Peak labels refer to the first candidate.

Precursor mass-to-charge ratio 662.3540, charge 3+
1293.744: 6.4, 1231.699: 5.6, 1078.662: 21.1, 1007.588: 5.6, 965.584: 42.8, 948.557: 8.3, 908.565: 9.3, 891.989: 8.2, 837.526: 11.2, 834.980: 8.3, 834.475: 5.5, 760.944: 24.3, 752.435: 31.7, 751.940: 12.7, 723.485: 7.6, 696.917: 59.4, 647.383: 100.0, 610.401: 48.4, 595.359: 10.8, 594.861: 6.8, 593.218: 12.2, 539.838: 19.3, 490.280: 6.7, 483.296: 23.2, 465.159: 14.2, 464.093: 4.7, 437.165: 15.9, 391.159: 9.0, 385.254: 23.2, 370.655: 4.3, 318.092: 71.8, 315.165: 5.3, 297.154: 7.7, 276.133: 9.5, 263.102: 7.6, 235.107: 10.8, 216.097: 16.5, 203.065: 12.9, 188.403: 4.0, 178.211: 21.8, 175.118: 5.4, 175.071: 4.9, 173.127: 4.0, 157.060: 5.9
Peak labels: 175.12 -> y1, 385.25 -> y3, 610.40 -> y5, 723.49 -> y6, 837.53 -> y7, 908.57 -> y8, 965.58 -> y9, 483.30 -> y9^2, 1078.66 -> y10, 539.84 -> y10^2, 647.38 -> y12^2, 696.92 -> y13^2, 760.94 -> y14^2, 834.48 -> y15^2, 891.99 -> y16^2, 203.07 -> b2, 318.09 -> b3, 465.16 -> b4, 593.22 -> b5, 948.56 -> y9-17, 595.36 -> y11-17^2, 751.94 -> y14-18^2, 752.44 -> y14-17^2, 175.07 -> a2, 437.17 -> a4, 216.10 -> int(SQ), 235.11 -> int(DF-28), 263.10 -> int(DF), 276.13 -> int(FQ), 297.15 -> int(QVS-18), 315.17 -> int(QVS), 391.16 -> int(DFQ), 834.98 -> y15^2+i
Candidates:
* SDDFQVSQLGANLPKPLR, 0.99
Molecular formula: C87H141N25O28
Theoretical neutral mass: 1984.0378 Da
Precursor mass error: +1.2 ppm
Explained intensity: 90%
Order not shown by the fragments: S1-D2, S7-Q8, P14-K15, P16-L17

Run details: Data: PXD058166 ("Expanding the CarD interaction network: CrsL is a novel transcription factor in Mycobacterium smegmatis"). The sample is from Mycolicibacterium smegmatis. Conditions of this sample: material: cells; genotype: CarD-FLAG; treatment: anhydrotetracycline induction; dose: 1 ng/mL anhydrotetracycline; time: stationary phase (24 h); medium: Middlebrook 7H9 with 0.2% glycerol and 0.05% Tween 80; extract: anti-FLAG immunoprecipitation eluate. Cleavage enzyme: trypsin. MS instrument: Orbitrap Fusion Lumos | fragmentation: HCD.